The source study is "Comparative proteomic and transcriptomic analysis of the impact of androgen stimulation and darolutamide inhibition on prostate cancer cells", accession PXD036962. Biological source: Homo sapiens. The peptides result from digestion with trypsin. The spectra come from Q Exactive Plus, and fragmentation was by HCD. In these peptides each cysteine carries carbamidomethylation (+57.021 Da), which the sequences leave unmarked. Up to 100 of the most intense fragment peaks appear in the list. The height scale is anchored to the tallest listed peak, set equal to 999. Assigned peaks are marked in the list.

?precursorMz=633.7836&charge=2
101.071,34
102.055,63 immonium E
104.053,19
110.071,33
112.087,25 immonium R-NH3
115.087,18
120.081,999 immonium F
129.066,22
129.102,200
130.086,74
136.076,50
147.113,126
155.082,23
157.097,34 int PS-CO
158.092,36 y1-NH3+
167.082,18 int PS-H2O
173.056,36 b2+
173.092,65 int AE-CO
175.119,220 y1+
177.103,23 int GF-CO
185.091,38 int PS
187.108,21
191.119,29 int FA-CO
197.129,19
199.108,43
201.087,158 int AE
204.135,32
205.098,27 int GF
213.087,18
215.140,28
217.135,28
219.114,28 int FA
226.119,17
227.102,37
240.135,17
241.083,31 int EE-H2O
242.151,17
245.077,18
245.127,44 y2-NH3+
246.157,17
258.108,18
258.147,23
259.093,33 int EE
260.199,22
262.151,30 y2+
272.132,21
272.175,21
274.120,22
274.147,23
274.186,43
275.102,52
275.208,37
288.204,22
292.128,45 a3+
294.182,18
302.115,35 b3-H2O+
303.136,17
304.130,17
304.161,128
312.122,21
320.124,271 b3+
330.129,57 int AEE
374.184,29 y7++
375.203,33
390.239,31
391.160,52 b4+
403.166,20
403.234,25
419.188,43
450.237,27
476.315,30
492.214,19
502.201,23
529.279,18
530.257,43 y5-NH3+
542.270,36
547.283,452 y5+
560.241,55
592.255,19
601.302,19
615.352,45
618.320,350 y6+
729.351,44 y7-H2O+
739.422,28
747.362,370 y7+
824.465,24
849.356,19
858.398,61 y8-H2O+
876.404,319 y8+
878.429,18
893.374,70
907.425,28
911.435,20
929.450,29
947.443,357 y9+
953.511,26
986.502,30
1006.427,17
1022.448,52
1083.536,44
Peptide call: DGFAEEAPSTSR
Estimated probability: 99%
Runners-up: n/a
Modifications: none | Elemental formula: C52H79N15O22 | Bonds covered: 8 of 11 | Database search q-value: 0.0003